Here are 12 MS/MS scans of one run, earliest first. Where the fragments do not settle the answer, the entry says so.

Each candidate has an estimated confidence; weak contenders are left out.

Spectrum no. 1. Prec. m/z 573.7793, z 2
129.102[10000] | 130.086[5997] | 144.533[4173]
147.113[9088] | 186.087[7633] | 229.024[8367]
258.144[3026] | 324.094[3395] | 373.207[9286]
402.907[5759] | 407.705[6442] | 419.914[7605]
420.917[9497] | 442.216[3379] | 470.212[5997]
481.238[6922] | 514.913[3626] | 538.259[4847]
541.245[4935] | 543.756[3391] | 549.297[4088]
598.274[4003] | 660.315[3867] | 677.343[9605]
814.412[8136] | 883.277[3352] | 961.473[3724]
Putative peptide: ANFHQVSSEK
Probability correct: 99%
Annotation: 147.113 [y_1], 677.343 [y_6], 814.412 [y_7], 407.705 [y_7(2+)], 961.473 [y_8], 481.238 [y_8(2+)], 538.259 [y_9(2+)], 186.087 [b_2], 470.212 [b_4], 598.274 [b_5], 129.102 [y_1-H2O], 130.086 [y_1-NH3], 258.144 [y_2-H2O], 660.315 [y_6-NH3], 442.216 [a_4]

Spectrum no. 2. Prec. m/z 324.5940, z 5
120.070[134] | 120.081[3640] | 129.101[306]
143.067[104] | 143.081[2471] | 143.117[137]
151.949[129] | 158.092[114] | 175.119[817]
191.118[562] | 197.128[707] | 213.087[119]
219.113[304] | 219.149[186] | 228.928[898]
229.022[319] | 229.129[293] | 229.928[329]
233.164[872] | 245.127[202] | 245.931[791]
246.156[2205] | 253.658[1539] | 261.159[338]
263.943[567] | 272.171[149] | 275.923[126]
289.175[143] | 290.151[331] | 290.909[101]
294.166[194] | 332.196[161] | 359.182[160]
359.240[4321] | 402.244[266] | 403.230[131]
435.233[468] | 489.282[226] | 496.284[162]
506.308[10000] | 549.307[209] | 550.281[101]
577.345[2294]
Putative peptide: VPTAPAATSKPGLRPR
Probability correct: 90%
Annotation: 175.119 [y_1], 272.171 [y_2], 506.308 [y_9(2+)], 577.345 [y_11(2+)], 197.128 [b_2], 158.092 [y_1-NH3]

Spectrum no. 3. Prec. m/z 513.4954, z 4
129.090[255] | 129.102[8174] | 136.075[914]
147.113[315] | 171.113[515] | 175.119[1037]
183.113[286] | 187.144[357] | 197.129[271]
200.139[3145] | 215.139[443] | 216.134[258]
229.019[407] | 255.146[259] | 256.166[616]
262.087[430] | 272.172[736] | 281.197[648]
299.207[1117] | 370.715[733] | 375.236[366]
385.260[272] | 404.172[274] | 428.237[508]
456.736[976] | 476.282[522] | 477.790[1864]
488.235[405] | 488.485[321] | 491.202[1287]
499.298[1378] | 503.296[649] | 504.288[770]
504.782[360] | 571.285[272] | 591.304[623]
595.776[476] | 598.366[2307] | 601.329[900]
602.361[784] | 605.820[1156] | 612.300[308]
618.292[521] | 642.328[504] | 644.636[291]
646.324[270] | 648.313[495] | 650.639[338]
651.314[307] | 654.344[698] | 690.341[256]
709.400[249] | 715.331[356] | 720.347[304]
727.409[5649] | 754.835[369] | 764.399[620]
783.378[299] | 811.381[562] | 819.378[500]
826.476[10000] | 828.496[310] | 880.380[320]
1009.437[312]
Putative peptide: TPSKEEIEKEC[Carbamidomethyl]EDTSLR
Probability correct: 90%
Annotation: 175.119 [y_1], 375.236 [y_3], 476.282 [y_4], 591.304 [y_5], 720.347 [y_6], 880.380 [y_7], 1009.437 [y_8], 754.835 [y_12(2+)], 819.378 [y_13(2+)], 618.292 [y_15(3+)], 650.639 [y_16(3+)], 488.235 [y_16(4+)], 171.113 [a_2], 488.485 [y_16(4+) isotope]
Further peaks fit a co-eluting peptide: AKVEVNIPR (2+), giving 200.139 [b_2], 272.172 [y_2], 299.207 [b_3], 499.298 [y_4], 598.366 [y_5], 727.409 [y_6], 826.476 [y_7]

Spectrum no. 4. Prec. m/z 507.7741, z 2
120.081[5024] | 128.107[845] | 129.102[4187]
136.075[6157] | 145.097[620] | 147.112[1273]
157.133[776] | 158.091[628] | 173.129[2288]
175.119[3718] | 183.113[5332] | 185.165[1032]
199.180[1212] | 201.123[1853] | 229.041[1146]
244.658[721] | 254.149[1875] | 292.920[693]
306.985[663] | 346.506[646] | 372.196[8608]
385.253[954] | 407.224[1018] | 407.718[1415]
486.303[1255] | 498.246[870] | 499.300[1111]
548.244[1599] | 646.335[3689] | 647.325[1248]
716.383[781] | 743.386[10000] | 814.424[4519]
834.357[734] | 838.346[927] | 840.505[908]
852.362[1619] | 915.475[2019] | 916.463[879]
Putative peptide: VTAPC[Carbamidomethyl]TPLR
Probability correct: 99%
Annotation: 175.119 [y_1], 385.253 [y_3], 486.303 [y_4], 646.335 [y_5], 743.386 [y_6], 372.196 [y_6(2+)], 814.424 [y_7], 407.718 [y_7(2+)], 915.475 [y_8], 201.123 [b_2], 158.091 [y_1-NH3], 183.113 [b_2-H2O], 254.149 [b_3-H2O], 173.129 [a_2]

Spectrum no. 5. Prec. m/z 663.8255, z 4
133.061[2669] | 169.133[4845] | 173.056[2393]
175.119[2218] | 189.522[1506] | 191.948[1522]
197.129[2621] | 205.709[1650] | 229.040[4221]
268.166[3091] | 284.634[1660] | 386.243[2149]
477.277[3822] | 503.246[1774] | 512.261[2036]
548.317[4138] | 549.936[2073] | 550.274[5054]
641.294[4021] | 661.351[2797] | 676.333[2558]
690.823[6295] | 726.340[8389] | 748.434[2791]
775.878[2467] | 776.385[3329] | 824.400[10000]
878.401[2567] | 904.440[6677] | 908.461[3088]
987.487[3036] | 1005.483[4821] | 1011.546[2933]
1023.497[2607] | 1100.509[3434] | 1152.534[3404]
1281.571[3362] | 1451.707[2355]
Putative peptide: KGSISSTQDTPVAVEEDC[Carbamidomethyl]SLASSKR
Probability correct: 99%
Annotation: 175.119 [y_1], 477.277 [y_4], 548.317 [y_5], 748.434 [y_7], 908.461 [y_8], 1023.497 [y_9], 1152.534 [y_10], 1281.571 [y_11], 641.294 [y_11(2+)], 690.823 [y_12(2+)], 1451.707 [y_13], 726.340 [y_13(2+)], 775.878 [y_14(2+)], 824.400 [y_15(2+)], 549.936 [y_15(3+)], 386.243 [b_4], 661.351 [b_7], 904.440 [b_9], 1005.483 [b_10], 503.246 [b_10(2+)], 987.487 [b_10-H2O], 169.133 [internal-PV-CO], 197.129 [internal-PV], 268.166 [internal-PVA], 776.385 [y_14(2+) isotope]

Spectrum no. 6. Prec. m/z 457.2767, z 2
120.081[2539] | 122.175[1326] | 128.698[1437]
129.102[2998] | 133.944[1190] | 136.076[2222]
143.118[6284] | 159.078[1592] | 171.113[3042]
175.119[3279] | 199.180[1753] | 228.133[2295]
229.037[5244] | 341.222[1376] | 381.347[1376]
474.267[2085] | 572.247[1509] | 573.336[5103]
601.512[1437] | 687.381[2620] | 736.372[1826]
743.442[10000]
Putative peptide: AVGIVGIER
Probability correct: 99%
Annotation: 175.119 [y_1], 474.267 [y_4], 573.336 [y_5], 743.442 [y_7], 171.113 [b_2], 228.133 [b_3], 341.222 [b_4], 143.118 [a_2]

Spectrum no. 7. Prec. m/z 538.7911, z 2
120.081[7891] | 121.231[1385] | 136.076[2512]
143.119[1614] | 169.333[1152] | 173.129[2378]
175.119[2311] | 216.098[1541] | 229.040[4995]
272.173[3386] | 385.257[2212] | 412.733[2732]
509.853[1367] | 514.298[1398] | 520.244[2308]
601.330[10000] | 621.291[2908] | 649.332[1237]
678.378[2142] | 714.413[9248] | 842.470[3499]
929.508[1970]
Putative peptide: FSQLSELPR
Probability correct: 99%
Annotation: 175.119 [y_1], 272.173 [y_2], 385.257 [y_3], 514.298 [y_4], 601.330 [y_5], 714.413 [y_6], 842.470 [y_7], 929.508 [y_8], 412.733 [y_7-H2O(2+)], 216.098 [internal-SQ], 120.081 [imm F]

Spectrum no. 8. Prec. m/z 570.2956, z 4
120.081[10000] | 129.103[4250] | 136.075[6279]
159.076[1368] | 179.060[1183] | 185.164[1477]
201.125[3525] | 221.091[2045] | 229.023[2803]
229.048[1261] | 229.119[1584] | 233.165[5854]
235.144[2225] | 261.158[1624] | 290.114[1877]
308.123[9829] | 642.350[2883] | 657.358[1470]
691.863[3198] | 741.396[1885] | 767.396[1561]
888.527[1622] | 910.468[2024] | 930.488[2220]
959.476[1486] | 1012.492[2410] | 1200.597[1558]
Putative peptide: FLTGSYQVLEKTESEQYKK
Probability correct: 90%
Annotation: 1012.492 [y_8], 691.863 [y_11(2+)], 741.396 [y_12(2+)], 930.488 [y_15(2+)], 261.158 [b_2], 129.103 [y_1-H2O], 233.165 [a_2], 159.076 [internal-TG], 290.114 [internal-GSY-H2O], 308.123 [internal-GSY], 120.081 [imm F], 136.075 [imm Y]

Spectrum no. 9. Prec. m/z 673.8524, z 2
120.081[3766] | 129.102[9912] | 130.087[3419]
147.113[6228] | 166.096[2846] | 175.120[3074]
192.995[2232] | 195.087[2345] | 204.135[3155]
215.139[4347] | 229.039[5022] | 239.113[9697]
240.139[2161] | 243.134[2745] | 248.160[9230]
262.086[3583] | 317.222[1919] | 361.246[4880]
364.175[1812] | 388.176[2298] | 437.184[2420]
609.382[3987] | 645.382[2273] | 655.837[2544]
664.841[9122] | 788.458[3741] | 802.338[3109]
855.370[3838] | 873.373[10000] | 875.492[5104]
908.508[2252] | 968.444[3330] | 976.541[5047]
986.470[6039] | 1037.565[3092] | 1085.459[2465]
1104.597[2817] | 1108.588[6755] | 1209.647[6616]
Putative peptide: HTAEEYAALLTK
Probability correct: 99%
Annotation: 147.113 [y_1], 248.160 [y_2], 361.246 [y_3], 908.508 [y_8], 1037.565 [y_9], 1108.588 [y_10], 1209.647 [y_11], 239.113 [b_2], 802.338 [b_7], 873.373 [b_8], 437.184 [b_8(2+)], 986.470 [b_9], 129.102 [y_1-H2O], 130.087 [y_1-NH3], 855.370 [b_8-H2O], 968.444 [b_9-H2O], 664.841 [precursor-H2O(2+)], 215.139 [internal-LT]

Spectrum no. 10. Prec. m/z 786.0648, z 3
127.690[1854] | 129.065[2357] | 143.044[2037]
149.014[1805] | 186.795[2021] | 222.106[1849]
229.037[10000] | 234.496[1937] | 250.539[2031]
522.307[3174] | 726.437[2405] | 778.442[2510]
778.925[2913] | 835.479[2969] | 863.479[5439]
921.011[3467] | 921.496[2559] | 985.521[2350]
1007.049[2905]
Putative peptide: GAEEEDGIYRPSPAGTPLELVR
Probability correct: 90%
Annotation: 726.437 [y_6], 778.442 [y_14(2+)], 863.479 [y_16(2+)], 921.011 [y_17(2+)], 985.521 [y_18(2+)], 129.065 [b_2]

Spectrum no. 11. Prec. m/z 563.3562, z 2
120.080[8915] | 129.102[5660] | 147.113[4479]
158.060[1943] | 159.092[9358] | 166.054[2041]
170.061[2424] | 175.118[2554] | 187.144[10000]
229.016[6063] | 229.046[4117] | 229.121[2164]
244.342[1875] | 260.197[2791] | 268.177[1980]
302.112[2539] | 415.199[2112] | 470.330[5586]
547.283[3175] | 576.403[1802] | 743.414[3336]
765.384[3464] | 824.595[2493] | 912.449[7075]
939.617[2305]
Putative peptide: WDLIKPLLK
Probability correct: 99%
Annotation: 147.113 [y_1], 260.197 [y_2], 470.330 [y_4], 824.595 [y_7], 939.617 [y_8], 302.112 [b_2], 415.199 [b_3], 129.102 [y_1-H2O], 159.092 [imm W]

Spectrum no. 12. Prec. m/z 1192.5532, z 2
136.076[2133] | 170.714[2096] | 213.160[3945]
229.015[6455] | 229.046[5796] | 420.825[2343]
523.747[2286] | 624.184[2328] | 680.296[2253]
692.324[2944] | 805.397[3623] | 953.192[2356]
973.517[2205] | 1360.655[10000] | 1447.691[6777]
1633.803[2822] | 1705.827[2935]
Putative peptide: GSIYC[Carbamidomethyl]VAWSPC[Carbamidomethyl]GQLLATGSNDK
Probability correct: 60%
Annotation: 692.324 [y_7], 805.397 [y_8], 1360.655 [y_13], 1447.691 [y_14], 680.296 [b_6], 136.076 [imm Y]

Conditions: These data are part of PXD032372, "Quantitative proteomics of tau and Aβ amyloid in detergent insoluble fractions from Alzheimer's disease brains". Organism(s): Homo sapiens. The sample: material: frontal cortex; clinical group: Alzheimer's disease. Protein digestion was performed with trypsin. Instrument: Orbitrap Eclipse, HCD.